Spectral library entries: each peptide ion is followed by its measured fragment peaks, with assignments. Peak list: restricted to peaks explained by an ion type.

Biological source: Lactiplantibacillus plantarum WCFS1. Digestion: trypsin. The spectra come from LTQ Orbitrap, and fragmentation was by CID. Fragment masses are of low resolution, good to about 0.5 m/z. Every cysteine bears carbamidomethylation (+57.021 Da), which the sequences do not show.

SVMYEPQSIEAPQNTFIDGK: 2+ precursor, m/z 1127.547
pic 1645.68 / 4 (y(15) M+1), pic 1644.56 / 70 (y(15)), pic 1626.63 / 10 (y(15)-H2O), pic 1419.43 / 35 (y(13)), pic 1235.34 / 19 (b(11)), pic 1219.39 / 70 (y(11)), pic 1217.42 / 10 (b(11)-H2O), pic 1201.29 / 8 (y(11)-H2O), pic 1164.50 / 22 (b(10)), pic 1090.59 / 25 (y(10)),
pic 1034.50 / 37 (y(18)^2), pic 1019.29 / 100 (y(9)), pic 1017.14 / 13 (b(9)-H2O), pic 968.92 / 6 (y(17)^2), pic 823.02 / 19 (y(15)^2), pic 666.62 / 4 (y(12)^2)
Estimated probability: 0.99